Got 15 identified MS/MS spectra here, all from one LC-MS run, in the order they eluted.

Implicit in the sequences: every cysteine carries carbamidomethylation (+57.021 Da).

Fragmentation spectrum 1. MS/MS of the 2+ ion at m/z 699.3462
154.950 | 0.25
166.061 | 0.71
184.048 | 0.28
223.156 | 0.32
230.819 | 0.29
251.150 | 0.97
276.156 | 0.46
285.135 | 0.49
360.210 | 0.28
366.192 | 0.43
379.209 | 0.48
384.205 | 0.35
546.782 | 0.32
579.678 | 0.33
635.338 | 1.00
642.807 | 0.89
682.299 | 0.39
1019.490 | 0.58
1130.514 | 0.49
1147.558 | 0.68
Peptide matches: {"LHQKEDEIEEK": 0.90}
Modifications: none
Monoisotopic mass: 1396.6834 Da
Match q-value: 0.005
Organism: Aquifex aeolicus
Stretches of unproven order: K4-E9, E10-K11
What each peak is: {"b2+": 251.150, "y10++": 642.807, "y9+": 1147.558, "y8+": 1019.490, "y9-NH3+": 1130.514, "b3+": 379.209, "y2+": 276.156, "a2+": 223.156}

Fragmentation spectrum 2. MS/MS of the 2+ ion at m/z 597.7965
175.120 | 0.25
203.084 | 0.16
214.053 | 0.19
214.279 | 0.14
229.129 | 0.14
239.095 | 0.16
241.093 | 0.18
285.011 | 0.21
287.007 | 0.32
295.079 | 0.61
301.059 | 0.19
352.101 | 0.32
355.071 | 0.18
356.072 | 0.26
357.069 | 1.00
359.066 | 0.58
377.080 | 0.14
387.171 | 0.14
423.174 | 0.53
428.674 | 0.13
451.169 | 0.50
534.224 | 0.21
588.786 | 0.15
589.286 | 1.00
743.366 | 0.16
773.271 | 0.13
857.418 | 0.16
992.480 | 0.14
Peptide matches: {"REITNENYR": 0.90}
Modifications: none
Monoisotopic mass: 1193.5789 Da
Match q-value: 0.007
Organism: Aquifex aeolicus
Stretches of unproven order: R1-E6
What each peak is: {"p-NH3++": 589.286, "y1+": 175.120, "b6+": 743.366, "b7+": 857.418, "p-H2O++": 588.786}

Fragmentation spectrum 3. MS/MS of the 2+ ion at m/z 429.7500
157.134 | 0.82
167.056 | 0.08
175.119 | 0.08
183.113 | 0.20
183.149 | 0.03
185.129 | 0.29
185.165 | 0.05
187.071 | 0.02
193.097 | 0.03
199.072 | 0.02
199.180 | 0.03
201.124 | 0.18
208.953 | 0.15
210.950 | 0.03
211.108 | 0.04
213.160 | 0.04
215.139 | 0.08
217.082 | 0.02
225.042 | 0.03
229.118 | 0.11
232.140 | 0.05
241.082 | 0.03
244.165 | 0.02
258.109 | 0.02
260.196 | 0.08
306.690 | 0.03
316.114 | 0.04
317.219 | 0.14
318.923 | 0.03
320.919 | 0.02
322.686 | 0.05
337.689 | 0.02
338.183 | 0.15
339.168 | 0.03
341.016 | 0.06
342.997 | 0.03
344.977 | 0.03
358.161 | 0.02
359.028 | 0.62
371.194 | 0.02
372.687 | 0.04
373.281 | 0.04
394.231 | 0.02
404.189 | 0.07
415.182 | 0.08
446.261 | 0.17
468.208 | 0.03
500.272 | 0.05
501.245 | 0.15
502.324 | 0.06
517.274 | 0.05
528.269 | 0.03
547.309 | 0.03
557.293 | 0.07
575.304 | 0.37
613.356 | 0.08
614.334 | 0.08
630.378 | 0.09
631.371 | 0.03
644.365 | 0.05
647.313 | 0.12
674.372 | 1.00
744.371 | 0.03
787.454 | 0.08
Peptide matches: {"ALVEEGIK": 0.99}
Modifications: none
Monoisotopic mass: 857.4858 Da
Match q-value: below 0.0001
Organism: Aquifex aeolicus
Stretches of unproven order: I7-K8
What each peak is: {"y6+": 674.372, "a2+": 157.134, "y5+": 575.304, "b2+": 185.129, "int VE-CO": 201.124, "y4+": 446.261, "y3+": 317.219, "int VE": 229.118, "y7+": 787.454, "int VEEG": 415.182, "y2+": 260.196, "y5-H2O+": 557.293, "int LV-CO": 185.165, "int VE-H2O": 211.108, "int LV": 213.160, "int EEG": 316.114, "int VEE": 358.161, "y6++": 337.689, "y7++": 394.231, "int EG": 187.071}

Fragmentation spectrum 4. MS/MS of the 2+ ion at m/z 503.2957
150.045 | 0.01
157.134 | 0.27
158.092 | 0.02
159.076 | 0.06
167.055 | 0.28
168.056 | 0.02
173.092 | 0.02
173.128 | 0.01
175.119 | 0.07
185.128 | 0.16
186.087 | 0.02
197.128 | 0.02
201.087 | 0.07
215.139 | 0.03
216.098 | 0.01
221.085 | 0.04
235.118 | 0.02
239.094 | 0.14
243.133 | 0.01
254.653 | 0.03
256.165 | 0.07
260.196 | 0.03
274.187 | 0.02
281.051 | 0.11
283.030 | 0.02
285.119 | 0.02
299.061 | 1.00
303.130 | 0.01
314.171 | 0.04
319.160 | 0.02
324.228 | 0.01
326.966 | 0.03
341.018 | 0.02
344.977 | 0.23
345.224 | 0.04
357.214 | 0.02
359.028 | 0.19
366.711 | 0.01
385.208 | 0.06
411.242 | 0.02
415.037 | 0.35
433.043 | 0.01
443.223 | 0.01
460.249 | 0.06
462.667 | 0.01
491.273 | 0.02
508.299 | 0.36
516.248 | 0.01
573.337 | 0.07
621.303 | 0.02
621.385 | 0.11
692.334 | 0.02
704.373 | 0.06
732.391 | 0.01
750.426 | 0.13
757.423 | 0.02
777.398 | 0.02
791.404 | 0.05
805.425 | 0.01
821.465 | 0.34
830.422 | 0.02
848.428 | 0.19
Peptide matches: {"ALAEIPHVR": 0.99}
Modifications: none
Monoisotopic mass: 1004.5767 Da
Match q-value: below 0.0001
Organism: Aquifex aeolicus
Stretches of unproven order: A1-L2
What each peak is: {"y4+": 508.299, "y7+": 821.465, "a2+": 157.134, "b2+": 185.128, "y6+": 750.426, "y5+": 621.385, "y1+": 175.119, "b3+": 256.165, "b4+": 385.208, "int LAE": 314.171, "y4++": 254.653, "y4-NH3+": 491.273, "y3+": 411.242, "a4+": 357.214, "y1-NH3+": 158.092, "y2+": 274.187}

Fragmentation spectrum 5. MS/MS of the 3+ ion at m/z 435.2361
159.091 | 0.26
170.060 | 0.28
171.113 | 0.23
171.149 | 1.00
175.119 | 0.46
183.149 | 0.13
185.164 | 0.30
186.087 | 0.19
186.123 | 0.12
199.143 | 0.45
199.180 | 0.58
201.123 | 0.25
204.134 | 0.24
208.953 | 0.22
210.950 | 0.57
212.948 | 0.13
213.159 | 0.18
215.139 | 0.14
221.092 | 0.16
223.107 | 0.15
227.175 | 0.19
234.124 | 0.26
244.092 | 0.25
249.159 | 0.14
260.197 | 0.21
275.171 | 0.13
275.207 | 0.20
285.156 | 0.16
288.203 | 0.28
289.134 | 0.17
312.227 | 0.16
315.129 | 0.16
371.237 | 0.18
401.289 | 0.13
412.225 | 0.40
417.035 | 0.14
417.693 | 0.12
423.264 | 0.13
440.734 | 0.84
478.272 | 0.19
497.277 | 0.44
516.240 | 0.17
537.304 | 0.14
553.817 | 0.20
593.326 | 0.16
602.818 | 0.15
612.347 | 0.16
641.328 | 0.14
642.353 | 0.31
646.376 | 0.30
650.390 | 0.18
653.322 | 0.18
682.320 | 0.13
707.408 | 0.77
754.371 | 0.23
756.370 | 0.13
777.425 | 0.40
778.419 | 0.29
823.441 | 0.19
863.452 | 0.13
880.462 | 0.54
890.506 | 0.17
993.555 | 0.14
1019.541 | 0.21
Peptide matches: {"VANEIMEEIKK": 0.90}
Modifications: none
Monoisotopic mass: 1302.6853 Da
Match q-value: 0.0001
Organism: Aquifex aeolicus
Stretches of unproven order: E7-I9
What each peak is: {"y6+": 777.425, "y5+": 646.376, "b2+": 171.113, "y8+": 1019.541, "y2+": 275.207, "y7+": 890.506, "b3+": 285.156, "y10++": 602.818}

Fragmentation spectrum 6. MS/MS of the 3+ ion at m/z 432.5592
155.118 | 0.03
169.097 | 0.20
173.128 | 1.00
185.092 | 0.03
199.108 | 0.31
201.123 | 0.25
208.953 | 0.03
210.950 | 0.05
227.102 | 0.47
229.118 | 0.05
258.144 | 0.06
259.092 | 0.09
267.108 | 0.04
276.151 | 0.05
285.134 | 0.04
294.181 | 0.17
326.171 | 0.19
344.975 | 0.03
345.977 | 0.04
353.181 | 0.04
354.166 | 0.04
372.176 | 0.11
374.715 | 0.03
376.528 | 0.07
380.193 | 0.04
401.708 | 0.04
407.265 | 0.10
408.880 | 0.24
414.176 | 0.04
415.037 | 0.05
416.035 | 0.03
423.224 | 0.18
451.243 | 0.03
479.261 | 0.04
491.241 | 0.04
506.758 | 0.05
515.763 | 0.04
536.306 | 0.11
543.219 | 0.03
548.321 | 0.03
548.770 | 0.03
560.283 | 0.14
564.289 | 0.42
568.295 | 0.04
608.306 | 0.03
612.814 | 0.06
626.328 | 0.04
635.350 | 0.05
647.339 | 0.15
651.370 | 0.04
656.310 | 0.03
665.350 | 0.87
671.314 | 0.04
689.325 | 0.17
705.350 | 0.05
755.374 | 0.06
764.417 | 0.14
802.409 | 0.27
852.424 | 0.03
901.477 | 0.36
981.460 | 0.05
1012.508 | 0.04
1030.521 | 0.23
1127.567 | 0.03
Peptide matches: {"APPEVIEHFEK": 0.99}
Modifications: none
Monoisotopic mass: 1294.6558 Da
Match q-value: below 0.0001
Organism: Aquifex aeolicus
Stretches of unproven order: F9-K11
What each peak is: {"int PPEVIE": 665.350, "y9++": 564.289, "y7+": 901.477, "y6+": 802.409, "y10+++": 408.880, "y8+": 1030.521, "b2+": 169.097, "int PEV": 326.171, "y3+": 423.224, "y5+": 689.325, "y4+": 560.283, "int PPEVI": 536.306, "y9+++": 376.528, "y10++": 612.814, "y2-H2O+": 258.144, "y8-H2O++": 506.758, "y8-H2O+": 1012.508, "int EHF": 414.176, "int IEH": 380.193, "y8++": 515.763, "y5-H2O+": 671.314, "int VIEH": 479.261, "int PEVIE": 568.295, "y6++": 401.708, "y7++": 451.243, "int EHFE": 543.219, "y9+": 1127.567}

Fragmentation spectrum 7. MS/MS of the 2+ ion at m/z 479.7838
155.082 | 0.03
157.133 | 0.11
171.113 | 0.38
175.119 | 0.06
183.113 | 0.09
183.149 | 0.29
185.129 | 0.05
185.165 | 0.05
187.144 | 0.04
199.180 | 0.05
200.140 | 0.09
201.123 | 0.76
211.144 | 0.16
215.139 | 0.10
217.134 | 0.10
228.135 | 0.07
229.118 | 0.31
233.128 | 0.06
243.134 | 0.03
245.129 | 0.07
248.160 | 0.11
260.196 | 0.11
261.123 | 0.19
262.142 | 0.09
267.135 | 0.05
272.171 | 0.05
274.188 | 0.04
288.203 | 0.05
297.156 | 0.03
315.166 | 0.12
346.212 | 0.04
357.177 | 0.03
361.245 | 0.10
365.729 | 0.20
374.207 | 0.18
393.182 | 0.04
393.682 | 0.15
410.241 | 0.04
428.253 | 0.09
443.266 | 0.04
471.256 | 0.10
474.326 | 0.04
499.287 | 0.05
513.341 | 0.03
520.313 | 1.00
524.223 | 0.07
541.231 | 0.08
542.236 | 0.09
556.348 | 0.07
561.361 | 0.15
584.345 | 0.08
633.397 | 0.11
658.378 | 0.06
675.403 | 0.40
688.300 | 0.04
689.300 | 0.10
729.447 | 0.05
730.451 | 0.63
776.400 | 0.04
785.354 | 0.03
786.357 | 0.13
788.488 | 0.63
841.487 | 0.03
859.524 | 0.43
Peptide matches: {"VEPLPYIK": 0.98}
Modifications: none
Monoisotopic mass: 957.5535 Da
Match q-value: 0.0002
Organism: Aquifex aeolicus
Stretches of unproven order: V1-E2, P5-Y6, I7-K8
What each peak is: {"y4+": 520.313, "a2+": 201.123, "y6+": 730.451, "b2+": 229.118, "y6++": 365.729, "int LPY": 374.207, "y2+": 260.196, "y5+": 633.397, "int PLPYI": 584.345, "y7-H2O+": 841.487}
Looks chimeric with: VALNSLITK/2 at m/z 479.80, with b2+ 171.113, y2+ 248.160, y3+ 361.245, y4+ 474.326, y5+ 561.361, y6+ 675.403, y7+ 788.488, y8+ 859.524

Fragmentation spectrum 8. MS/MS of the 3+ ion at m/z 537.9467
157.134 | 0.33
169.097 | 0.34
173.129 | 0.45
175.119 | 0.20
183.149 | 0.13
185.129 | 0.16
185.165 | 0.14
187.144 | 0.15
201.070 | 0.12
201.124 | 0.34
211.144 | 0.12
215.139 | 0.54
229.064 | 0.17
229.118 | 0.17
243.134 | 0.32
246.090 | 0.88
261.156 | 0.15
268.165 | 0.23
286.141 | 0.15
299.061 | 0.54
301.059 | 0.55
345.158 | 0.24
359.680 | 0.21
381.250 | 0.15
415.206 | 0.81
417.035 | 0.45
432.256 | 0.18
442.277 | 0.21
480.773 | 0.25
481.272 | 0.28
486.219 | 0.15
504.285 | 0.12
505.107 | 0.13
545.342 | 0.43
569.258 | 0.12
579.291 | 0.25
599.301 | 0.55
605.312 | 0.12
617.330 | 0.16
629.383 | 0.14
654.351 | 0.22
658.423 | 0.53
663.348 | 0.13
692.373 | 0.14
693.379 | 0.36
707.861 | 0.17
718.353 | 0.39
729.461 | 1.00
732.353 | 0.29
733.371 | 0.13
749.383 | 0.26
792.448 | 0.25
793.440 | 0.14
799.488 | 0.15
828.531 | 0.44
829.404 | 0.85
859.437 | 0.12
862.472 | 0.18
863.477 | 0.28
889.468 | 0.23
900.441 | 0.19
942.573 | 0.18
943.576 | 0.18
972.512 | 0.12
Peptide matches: {"IAEDLGIAPDENLNK": 0.99}
Modifications: none
Monoisotopic mass: 1610.8152 Da
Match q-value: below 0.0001
Organism: Aquifex aeolicus
Stretches of unproven order: I1-A2, E3-G6, E11-L13, N14-K15
What each peak is: {"y7+": 829.404, "y7++": 415.206, "b6+": 599.301, "a2+": 157.134, "y6+": 732.353, "y8+": 900.441, "b9-H2O+": 862.472, "y5+": 617.330, "b2+": 185.129, "y2+": 261.156, "int DLG": 286.141, "int PDENL": 569.258}

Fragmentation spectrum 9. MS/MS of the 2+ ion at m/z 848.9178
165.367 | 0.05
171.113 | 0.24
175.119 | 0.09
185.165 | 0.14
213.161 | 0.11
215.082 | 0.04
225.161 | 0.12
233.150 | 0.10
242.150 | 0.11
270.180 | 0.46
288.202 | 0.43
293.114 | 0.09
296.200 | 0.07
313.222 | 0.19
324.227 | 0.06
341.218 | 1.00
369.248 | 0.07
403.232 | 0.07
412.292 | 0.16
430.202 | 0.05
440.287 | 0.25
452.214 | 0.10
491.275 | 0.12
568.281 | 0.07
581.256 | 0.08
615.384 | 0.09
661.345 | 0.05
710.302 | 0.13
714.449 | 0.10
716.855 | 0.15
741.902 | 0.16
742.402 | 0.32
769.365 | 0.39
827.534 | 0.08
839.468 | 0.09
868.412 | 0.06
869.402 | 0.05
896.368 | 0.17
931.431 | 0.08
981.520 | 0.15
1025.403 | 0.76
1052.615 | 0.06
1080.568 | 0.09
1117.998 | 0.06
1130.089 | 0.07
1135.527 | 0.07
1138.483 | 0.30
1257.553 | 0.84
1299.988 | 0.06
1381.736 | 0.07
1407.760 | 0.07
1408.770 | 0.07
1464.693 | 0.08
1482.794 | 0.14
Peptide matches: {"VAVAVPPQEEEGEEIT": 0.90}
Modifications: none
Monoisotopic mass: 1695.8203 Da
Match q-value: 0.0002
Organism: Aquifex aeolicus
Stretches of unproven order: V1-A2, P6-E14, I15-T16
What each peak is: {"b4+": 341.218, "y11+": 1257.553, "b3+": 270.180, "b5+": 440.287, "b2+": 171.113, "a4+": 313.222, "a5+": 412.292, "int PPQEEE": 710.302, "int AVA": 242.150, "int PPQE": 452.214, "y2+": 233.150, "b14+": 1464.693, "int PPQEE": 581.256}
Looks chimeric with: IVTGGTDSHIVLVDLR/2 at m/z 847.98, with y1+ 175.119, b2+ 213.161, y2+ 288.202, y3+ 403.232, y5+ 615.384, y6+ 714.449, y7+ 827.534, b9+ 868.412, b11+ 1080.568, y14+ 1482.794

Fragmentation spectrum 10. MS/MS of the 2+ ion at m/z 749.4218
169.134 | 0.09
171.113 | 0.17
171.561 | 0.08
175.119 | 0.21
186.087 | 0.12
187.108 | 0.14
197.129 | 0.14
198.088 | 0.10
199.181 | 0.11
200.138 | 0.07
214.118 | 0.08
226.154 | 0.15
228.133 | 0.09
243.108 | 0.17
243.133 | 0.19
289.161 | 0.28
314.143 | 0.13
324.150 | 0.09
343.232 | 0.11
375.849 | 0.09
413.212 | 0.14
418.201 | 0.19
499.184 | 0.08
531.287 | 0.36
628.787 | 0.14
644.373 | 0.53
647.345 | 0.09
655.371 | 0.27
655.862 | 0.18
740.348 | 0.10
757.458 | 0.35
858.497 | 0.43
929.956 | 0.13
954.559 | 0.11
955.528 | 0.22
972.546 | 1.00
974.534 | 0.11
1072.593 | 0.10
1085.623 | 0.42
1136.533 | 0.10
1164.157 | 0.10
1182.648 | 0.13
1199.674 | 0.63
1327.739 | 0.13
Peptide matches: {"VAQNLNTILLENR": 0.99}
Modifications: none
Monoisotopic mass: 1496.8311 Da
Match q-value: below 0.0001
Organism: Aquifex aeolicus
Stretches of unproven order: V1-A2
What each peak is: {"y8+": 972.546, "y10+": 1199.674, "y5+": 644.373, "y7+": 858.497, "y9+": 1085.623, "y4+": 531.287, "y6+": 757.458, "y2+": 289.161, "y11-H2O++": 655.371, "y8-NH3+": 955.528, "y1+": 175.119, "y3+": 418.201, "int LE": 243.133, "y11-NH3++": 655.862, "b2+": 171.113, "int QN": 243.108, "b4+": 413.212, "y11+": 1327.739, "y10-NH3+": 1182.648, "int NL": 228.133, "int NL-CO": 200.138}

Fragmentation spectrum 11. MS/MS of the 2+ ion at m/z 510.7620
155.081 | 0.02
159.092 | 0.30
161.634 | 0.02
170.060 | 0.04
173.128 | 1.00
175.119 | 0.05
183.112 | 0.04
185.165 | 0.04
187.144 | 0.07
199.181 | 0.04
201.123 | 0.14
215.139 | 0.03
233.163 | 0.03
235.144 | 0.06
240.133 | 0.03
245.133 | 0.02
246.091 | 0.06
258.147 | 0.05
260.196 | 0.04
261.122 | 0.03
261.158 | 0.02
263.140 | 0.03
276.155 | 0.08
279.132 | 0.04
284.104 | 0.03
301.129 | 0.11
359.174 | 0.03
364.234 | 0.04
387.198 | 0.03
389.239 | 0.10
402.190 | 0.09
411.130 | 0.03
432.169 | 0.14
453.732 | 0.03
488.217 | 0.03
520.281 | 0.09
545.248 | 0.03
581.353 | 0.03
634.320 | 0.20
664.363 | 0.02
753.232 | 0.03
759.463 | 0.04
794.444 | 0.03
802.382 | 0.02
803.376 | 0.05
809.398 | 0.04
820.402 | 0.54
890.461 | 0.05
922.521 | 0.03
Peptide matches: {"SLWNMIEK": 0.99}
Modifications: none
Monoisotopic mass: 1019.5110 Da
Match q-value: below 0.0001
Organism: Aquifex aeolicus
Stretches of unproven order: S1-L2, E7-K8
What each peak is: {"a2+": 173.128, "y6+": 820.402, "W immonium": 159.092, "y5+": 634.320, "b2+": 201.123, "int WNM": 432.169, "int WN": 301.129, "y3+": 389.239, "y6-NH3++": 402.190, "y4+": 520.281, "y2+": 276.155, "int NM": 246.091, "y6-NH3+": 803.376, "y2-H2O+": 258.147, "b2-H2O+": 183.112, "int NMI": 359.174, "int NMIE": 488.217, "b3+": 387.198, "int MI": 245.133}

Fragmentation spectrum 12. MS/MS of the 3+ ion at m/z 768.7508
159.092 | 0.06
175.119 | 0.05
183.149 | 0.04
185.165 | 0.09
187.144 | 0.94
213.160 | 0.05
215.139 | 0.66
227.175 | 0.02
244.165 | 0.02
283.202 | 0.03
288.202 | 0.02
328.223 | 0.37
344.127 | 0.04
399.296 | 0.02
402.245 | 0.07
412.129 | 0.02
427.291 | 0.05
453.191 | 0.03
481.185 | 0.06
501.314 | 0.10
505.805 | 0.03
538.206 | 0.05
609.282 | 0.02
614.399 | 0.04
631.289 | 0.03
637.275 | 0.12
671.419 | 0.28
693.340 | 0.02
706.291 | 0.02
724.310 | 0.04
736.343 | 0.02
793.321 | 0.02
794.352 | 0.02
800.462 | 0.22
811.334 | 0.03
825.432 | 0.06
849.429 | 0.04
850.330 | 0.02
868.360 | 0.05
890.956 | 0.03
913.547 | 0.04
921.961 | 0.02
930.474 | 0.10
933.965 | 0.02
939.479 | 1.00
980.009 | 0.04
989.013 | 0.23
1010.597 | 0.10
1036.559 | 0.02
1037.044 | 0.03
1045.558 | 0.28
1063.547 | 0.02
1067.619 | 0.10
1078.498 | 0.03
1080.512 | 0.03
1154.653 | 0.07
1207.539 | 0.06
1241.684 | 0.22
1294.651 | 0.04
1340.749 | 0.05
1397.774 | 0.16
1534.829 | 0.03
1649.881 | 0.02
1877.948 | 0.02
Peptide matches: {"TIIVPMDHGVSSGPIEGIVNIR": 0.99}
Modifications: none
Monoisotopic mass: 2303.2308 Da
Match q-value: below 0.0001
Organism: Aquifex aeolicus
Stretches of unproven order: T1-I2
What each peak is: {"y18++": 939.479, "a2+": 187.144, "b2+": 215.139, "b3+": 328.223, "y20++": 1045.558, "y6+": 671.419, "y19++": 989.013, "y7+": 800.462, "y12+": 1241.684, "y14+": 1397.774, "int PMDHGV": 637.275, "y10+": 1067.619, "y18-H2O++": 930.474, "y4+": 501.314, "y9+": 1010.597, "int IV-CO": 185.165, "y11+": 1154.653, "y3+": 402.245, "int PMDH": 481.185, "y16++": 825.432, "int IV": 213.160, "int PMDHG": 538.206, "b4+": 427.291, "y13+": 1340.749, "y1+": 175.119, "y8+": 913.547, "int PMD": 344.127, "b13+": 1294.651, "y5+": 614.399, "y19-H2O++": 980.009, "y9++": 505.805, "y17++": 890.956, "y15+": 1534.829, "y20-NH3++": 1037.044, "a4+": 399.296, "y18+": 1877.948, "y2+": 288.202, "int II": 227.175, "y20-H2O++": 1036.559}

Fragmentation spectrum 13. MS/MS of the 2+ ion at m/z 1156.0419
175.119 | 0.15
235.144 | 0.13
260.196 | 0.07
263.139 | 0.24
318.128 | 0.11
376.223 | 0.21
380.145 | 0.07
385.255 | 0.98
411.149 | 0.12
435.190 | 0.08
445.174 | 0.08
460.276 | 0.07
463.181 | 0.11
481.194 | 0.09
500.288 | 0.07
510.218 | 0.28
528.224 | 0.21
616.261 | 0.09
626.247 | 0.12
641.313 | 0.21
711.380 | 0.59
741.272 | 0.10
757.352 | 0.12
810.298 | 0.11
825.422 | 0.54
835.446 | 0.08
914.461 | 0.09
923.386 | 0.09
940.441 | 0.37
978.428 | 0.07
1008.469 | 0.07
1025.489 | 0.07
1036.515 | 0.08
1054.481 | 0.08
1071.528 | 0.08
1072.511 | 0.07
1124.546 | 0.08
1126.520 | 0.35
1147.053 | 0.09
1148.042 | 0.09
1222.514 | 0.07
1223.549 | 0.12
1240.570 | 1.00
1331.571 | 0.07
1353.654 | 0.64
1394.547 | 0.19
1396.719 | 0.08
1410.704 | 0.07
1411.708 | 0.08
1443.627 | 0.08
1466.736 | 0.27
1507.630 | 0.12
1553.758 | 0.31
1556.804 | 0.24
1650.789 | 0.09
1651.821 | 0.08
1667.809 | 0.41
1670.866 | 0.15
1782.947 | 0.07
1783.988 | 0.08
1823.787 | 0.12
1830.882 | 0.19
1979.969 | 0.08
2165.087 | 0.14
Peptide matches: {"TNTYYNSLINWDNPNDPIR as its M+1 isotope": 0.90}
Modifications: none
Monoisotopic mass: 2309.0713 Da
Stretches of unproven order: T1-Y4, P14-N15, P17-I18
What each peak is: {"y10+": 1240.570, "y3+": 385.255, "y11+": 1353.654, "y6+": 711.380, "y7+": 825.422, "y14+": 1667.809, "y8+": 940.441, "y9+": 1126.520, "y13+": 1553.758, "y12+": 1466.736, "y15+": 1830.882, "y1+": 175.119, "b5-NH3+": 626.247, "y10-NH3+": 1223.549, "b4-NH3+": 463.181, "y14-NH3+": 1650.789, "y4+": 500.288}

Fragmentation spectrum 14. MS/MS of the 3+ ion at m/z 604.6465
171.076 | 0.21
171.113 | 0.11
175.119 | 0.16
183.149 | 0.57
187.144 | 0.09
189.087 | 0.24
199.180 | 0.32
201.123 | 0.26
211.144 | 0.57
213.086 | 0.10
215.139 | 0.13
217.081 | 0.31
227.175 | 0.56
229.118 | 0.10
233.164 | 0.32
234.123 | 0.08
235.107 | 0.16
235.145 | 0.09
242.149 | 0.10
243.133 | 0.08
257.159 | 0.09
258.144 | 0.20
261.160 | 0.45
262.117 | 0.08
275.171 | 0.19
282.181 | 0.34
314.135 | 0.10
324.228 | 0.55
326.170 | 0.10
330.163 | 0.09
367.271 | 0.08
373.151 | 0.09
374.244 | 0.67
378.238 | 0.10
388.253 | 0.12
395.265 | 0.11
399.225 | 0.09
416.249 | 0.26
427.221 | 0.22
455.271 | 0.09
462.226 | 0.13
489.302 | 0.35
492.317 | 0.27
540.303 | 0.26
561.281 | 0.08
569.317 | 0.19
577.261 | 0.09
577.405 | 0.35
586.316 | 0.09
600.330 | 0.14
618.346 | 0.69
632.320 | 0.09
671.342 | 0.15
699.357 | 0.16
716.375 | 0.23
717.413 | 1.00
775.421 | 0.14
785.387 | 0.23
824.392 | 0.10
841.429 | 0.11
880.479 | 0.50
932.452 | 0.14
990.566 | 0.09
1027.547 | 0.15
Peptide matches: {"TDPIIMNFYVETLQK": 0.99}
Modifications: none
Monoisotopic mass: 1810.9175 Da
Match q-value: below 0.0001
Organism: Aquifex aeolicus
Stretches of unproven order: T1-D2, Q14-K15
What each peak is: {"y6+": 717.413, "y5+": 618.346, "int PII": 324.228, "y7+": 880.479, "y4+": 489.302, "b2+": 217.081, "b5+": 540.303, "a2+": 189.087, "b7+": 785.387, "int PIIMNF": 716.375, "b4+": 427.221, "y2-NH3+": 258.144, "y2+": 275.171, "y8+": 1027.547, "b6+": 671.342, "y5-H2O+": 600.330, "b8+": 932.452, "y3+": 388.253, "int DPI": 326.170, "b3+": 314.135, "int VET": 330.163, "int PIIM": 455.271, "y2-H2O+": 257.159, "a4+": 399.225}

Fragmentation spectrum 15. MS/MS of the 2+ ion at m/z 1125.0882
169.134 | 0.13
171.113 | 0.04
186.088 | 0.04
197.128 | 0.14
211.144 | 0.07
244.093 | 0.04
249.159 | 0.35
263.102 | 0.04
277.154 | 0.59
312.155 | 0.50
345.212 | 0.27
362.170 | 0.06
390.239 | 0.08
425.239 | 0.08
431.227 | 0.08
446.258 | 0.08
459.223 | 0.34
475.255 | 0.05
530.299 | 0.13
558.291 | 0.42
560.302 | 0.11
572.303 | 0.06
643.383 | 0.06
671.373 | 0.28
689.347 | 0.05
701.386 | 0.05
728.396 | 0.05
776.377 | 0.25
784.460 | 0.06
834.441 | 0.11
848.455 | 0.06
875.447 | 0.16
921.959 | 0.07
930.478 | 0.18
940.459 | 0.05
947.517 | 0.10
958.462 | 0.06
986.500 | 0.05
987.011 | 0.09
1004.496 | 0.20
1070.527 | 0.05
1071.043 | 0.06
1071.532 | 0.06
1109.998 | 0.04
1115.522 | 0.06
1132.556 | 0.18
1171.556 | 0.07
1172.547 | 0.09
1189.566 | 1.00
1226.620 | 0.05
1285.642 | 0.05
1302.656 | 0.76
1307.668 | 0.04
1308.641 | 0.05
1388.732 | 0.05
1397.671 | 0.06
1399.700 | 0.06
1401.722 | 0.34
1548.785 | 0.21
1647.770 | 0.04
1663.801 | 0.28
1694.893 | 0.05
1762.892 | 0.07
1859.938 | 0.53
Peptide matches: {"LYLPVDFVIGQEVSENTPTK": 0.99}
Modifications: none
Monoisotopic mass: 2248.1627 Da
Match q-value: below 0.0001
Organism: Aquifex aeolicus
Stretches of unproven order: L1-Y2, P18-K20
What each peak is: {"y11+": 1189.566, "y12+": 1302.656, "b2+": 277.154, "y17+": 1859.938, "int PVD": 312.155, "int PVDFV": 558.291, "a2+": 249.159, "int PVDF": 459.223, "y13+": 1401.722, "int PVDFVI": 671.373, "y15+": 1663.801, "y3+": 345.212, "y7+": 776.377, "y14+": 1548.785, "y9+": 1004.496, "y17++": 930.478, "y10+": 1132.556, "y8+": 875.447, "int PV": 197.128, "int PV-CO": 169.134, "y5+": 560.302, "b8+": 947.517, "y18++": 987.011, "y11-NH3+": 1172.547, "b3+": 390.239, "int LPVD": 425.239, "y4+": 446.258, "y11-H2O+": 1171.556, "int LP": 211.144, "y16+": 1762.892, "y17-NH3++": 921.959, "y10-NH3+": 1115.522, "b7+": 848.455, "int VDF": 362.170, "y12-NH3+": 1285.642, "int DFVI": 475.255, "y6+": 689.347, "b6+": 701.386, "int GQ": 186.088, "int EN": 244.093, "int DF": 263.102, "int IG": 171.113}

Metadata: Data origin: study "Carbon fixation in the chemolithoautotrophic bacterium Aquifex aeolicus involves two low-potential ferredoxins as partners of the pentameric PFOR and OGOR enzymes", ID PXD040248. The origin of the sample is Aquifex aeolicus. Proteolysis was carried out with trypsin. Spectra from Q Exactive, fragmentation method HCD.